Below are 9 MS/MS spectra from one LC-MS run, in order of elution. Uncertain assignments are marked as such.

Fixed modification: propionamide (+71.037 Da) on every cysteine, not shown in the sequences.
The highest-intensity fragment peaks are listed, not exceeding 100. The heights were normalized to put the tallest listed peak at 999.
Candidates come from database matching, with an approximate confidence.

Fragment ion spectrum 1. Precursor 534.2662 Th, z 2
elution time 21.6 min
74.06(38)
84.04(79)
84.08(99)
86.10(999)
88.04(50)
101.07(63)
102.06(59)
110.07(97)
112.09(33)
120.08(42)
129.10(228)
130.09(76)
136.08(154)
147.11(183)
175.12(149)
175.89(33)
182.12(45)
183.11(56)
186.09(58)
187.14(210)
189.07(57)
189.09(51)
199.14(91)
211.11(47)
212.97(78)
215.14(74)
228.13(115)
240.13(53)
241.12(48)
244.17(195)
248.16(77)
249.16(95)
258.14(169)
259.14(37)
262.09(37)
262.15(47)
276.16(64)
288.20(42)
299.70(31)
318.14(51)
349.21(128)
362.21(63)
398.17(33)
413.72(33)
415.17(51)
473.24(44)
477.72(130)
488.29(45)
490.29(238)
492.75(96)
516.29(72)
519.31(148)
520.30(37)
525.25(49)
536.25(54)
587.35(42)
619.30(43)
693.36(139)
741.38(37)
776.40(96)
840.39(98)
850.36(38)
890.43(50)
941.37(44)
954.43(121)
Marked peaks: immonium L/I (86.10), y1-H2O (129.10), y1 (147.11), y5 (519.31), y6 (693.36), y8²⁺ (477.72), y3 (349.21), y8 (954.43), b2 (228.13), immonium K-NH3 (84.08), y7 (840.39), y7-CH4SO (776.40), y2 (248.16), y1-NH3 (130.09), y8-CH4SO (890.43), p-H2O²⁺ (525.25), b2-NH3 (211.11), immonium T (74.06)
Top candidate: INM(ox)CGLTTK
ID confidence: 99%

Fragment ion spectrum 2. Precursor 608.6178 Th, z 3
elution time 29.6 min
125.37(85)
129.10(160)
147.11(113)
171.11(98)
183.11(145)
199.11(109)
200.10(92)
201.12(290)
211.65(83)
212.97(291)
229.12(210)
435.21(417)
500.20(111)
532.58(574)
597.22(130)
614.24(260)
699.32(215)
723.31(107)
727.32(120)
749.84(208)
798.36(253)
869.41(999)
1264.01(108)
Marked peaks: y8 (869.41), y15³⁺ (532.58), y8²⁺ (435.21), a2 (201.12), int PTEGDN (614.24), y15²⁺ (798.36), y13²⁺ (699.32), b2 (229.12), y14²⁺ (749.84), y1-H2O (129.10), y1 (147.11), int PT (199.11), int PT-CO (171.11)
Top candidate: LDPTEGDNLPENHSGTK
ID confidence: 90%

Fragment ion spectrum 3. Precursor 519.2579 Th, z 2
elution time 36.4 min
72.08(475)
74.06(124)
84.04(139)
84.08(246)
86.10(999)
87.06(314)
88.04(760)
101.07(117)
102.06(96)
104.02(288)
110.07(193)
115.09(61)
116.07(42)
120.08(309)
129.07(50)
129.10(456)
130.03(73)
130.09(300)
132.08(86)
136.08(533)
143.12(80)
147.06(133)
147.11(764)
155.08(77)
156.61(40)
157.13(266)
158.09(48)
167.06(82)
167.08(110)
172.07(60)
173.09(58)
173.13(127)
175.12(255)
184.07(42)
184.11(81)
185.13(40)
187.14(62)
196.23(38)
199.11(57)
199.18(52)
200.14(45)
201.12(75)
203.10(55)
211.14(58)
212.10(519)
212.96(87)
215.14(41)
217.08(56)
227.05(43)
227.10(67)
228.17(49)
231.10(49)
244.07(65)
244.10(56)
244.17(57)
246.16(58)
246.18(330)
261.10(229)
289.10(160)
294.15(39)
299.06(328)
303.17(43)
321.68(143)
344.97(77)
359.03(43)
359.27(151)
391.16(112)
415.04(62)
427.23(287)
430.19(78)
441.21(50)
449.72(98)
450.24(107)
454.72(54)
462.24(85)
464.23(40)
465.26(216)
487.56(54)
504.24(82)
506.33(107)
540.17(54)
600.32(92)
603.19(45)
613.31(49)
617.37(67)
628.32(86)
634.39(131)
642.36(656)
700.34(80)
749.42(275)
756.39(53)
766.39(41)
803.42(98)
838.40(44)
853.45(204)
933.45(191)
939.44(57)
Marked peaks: immonium L/I (86.10), y1 (147.11), immonium D (88.04), immonium V (72.08), y1-H2O (129.10), y2 (246.18), a1 (87.06), immonium F (120.08), y1-NH3 (130.09), y6 (749.42), immonium K-NH3 (84.08), a2 (261.10), b2 (289.10), y3 (359.27), immonium Q-NH3 (84.04), y5 (634.39), immonium Q (101.07), int DQF (391.16), y4 (506.33), y7²⁺ (462.24), int DQFL (504.24), y5-NH3 (617.37), y2-H2O (228.17)
Top candidate: NCDQFLVK
ID confidence: 99%
Likely also present: RPPNYPESYFQR [z=3] - y1 (175.12), b4 (465.26), y4 (613.31), b5 (628.32), y5 (700.34)

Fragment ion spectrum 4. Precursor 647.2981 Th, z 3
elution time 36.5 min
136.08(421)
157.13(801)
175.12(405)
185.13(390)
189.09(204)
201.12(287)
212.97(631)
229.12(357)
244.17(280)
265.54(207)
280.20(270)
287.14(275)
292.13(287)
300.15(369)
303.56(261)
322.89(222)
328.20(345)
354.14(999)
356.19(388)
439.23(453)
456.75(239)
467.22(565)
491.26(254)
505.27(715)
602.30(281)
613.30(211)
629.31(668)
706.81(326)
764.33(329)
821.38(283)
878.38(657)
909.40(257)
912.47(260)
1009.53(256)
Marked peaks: a2 (157.13), y15²⁺ (878.38), immonium Y (136.08), y1 (175.12), b2 (185.13), b3 (300.15), y13²⁺ (764.33), y12²⁺ (706.81), y8 (909.40)
Top candidate: ALDLDSNCKEAADGYQR
ID confidence: 90%

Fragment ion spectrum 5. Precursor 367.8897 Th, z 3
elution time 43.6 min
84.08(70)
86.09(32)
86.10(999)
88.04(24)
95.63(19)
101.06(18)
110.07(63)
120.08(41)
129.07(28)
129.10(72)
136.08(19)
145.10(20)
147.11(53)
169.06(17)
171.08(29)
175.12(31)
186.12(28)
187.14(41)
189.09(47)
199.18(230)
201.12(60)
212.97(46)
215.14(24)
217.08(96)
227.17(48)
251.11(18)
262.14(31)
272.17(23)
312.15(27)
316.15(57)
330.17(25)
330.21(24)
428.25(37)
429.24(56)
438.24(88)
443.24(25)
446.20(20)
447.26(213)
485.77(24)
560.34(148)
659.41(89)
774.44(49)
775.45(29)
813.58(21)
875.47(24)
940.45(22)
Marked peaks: immonium L/I (86.10), a2 (199.18), y4 (447.26), y5 (560.34), int TD (217.08), y6 (659.41), y8²⁺ (438.24), y1-H2O (129.10), immonium K-NH3 (84.08), int TDV (316.15), y4-H2O (429.24), y1 (147.11), y7 (774.44), b2 (227.17), int TD-CO (189.09), int LT-CO (187.14), y2 (262.14), int GK (186.12), int LTD-H2O (312.15), b4 (443.24), int LTD (330.17), y8 (875.47), y6²⁺ (330.21), y9-H2O²⁺ (485.77), immonium D (88.04), int LT (215.14)
Top candidate: LLTDVIGKDK
ID confidence: 99%

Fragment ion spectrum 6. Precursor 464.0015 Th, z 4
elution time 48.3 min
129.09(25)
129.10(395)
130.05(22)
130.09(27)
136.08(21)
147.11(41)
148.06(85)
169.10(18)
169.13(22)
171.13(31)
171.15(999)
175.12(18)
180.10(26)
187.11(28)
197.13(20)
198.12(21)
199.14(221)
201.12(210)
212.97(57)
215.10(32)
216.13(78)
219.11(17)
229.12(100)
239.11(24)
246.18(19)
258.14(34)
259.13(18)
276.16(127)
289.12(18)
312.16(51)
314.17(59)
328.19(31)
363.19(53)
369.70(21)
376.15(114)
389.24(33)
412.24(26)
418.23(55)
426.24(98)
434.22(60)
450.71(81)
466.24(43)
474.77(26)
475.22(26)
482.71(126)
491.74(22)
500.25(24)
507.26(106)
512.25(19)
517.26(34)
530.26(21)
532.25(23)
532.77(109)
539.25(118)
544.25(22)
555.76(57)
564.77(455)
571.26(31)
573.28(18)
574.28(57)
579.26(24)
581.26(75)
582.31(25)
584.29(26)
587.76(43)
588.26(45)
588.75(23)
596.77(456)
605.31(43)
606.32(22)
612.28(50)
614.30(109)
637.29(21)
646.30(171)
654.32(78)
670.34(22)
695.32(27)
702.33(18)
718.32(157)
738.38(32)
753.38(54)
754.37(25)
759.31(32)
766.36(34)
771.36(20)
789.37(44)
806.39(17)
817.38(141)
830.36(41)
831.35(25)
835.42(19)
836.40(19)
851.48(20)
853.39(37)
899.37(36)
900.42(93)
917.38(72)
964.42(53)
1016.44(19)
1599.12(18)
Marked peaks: y1-H2O (129.10), y2 (276.16), b7²⁺ (426.24), y7-NH3 (789.37), y5 (605.31), y1 (147.11), y2-H2O (258.14), y3 (389.24), b6 (738.38), y1-NH3 (130.09), b8²⁺ (474.77), y11-NH3²⁺ (606.32), b6²⁺ (369.70), b7 (851.48), y2-NH3 (259.13), y6-NH3 (702.33), y7 (806.39)
Top candidate: LKDHMLIPVSNSELEK
ID confidence: 90%

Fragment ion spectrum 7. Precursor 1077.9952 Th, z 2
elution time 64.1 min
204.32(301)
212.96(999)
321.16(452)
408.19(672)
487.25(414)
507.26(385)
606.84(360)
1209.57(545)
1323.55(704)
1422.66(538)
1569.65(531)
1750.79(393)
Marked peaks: y10 (1323.55), y3 (408.19), y11 (1422.66), y12 (1569.65), y2 (321.16), b5 (487.25), y4 (507.26)
Top candidate: QTGSLVM(ox)VNFYNDYVSCK
ID confidence: 90%

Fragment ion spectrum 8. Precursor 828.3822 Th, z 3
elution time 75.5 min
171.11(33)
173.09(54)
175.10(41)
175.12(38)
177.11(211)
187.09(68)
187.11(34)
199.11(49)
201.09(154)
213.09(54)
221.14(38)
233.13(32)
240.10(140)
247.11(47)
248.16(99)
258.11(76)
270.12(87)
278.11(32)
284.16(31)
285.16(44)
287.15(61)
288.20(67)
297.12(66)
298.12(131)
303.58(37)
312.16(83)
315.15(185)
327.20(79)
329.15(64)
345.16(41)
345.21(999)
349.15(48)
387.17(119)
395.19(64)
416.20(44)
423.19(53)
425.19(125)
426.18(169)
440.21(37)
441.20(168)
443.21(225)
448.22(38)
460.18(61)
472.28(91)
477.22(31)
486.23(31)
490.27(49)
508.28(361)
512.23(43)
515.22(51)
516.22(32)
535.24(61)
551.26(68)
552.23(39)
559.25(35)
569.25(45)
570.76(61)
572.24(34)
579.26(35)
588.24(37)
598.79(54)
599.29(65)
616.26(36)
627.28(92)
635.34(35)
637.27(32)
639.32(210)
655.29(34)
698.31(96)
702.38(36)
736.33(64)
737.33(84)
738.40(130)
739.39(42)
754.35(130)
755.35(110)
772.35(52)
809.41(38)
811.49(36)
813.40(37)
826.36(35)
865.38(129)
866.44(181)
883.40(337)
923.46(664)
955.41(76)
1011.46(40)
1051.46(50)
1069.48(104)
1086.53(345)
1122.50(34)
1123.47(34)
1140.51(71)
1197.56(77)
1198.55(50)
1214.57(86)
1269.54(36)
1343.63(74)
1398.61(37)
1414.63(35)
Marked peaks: y3 (345.21), y9 (923.46), y4 (508.28), y10 (1086.53), b7 (883.40), b3 (443.21), y5 (639.32), b2 (315.15), y8 (866.44), b3-NH3 (426.18), int PDVE (441.20), int AE (201.09), int EQ-H2O (240.10), b2-NH3 (298.12), y6 (738.40), b6 (754.35), b3-H2O (425.19), int EWA (387.17), b8 (1069.48), y2 (248.16), int PDVEWA (698.31), int PDVEW (627.28), y11 (1214.57), b6-NH3 (737.33), int PDV (312.16), y3-H2O (327.20), y11-NH3 (1197.56), int EQ (258.11), y12 (1343.63), b9 (1140.51), y11-NH3²⁺ (599.29), b6-H2O (736.33), int AEQ (329.15), a2 (287.15), int PD (213.09), y11-H2O²⁺ (598.79), int AE-CO (173.09), int WAEQ (515.22), b8-H2O (1051.46), int PT (199.11), y4-H2O (490.27), int QYG (349.15), int GGAV (285.16), int QPDV (440.21), b10 (1269.54), b9-H2O (1122.50), b5 (655.29), b9-NH3 (1123.47), int AV (171.11), int YGG (278.11), b5-H2O (637.27), int VEWA (486.23)
Top candidate: QWQPDVEWAEQYGGAVMYPTK
ID confidence: 99%

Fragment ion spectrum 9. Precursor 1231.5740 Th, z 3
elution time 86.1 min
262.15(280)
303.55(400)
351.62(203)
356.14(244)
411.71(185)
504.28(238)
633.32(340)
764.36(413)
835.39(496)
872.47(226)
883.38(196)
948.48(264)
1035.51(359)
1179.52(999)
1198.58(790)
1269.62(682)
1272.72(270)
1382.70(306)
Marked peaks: b11 (1179.52), y10 (1198.58), y11 (1269.62), y7 (835.39), y6 (764.36), y9 (1035.51), y5 (633.32), y12 (1382.70), y2 (262.15), y8 (948.48), int PEE (356.14), y4 (504.28)
Top candidate: MGELGLM(ox)AM(ox)NVPEELSGAGLDYLAYSIAMEEISR
ID confidence: 40%
Close rivals: M(ox)GELGLM(ox)AMNVPEELSGAGLDYLAYSIAMEEISR [25%]; M(ox)GELGLMAM(ox)NVPEELSGAGLDYLAYSIAMEEISR [25%]

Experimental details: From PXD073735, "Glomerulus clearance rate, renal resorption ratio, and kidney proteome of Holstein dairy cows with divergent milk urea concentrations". Source organism: Bos taurus. Cleaved with trypsin. Acquisition instrument: Q Exactive HF.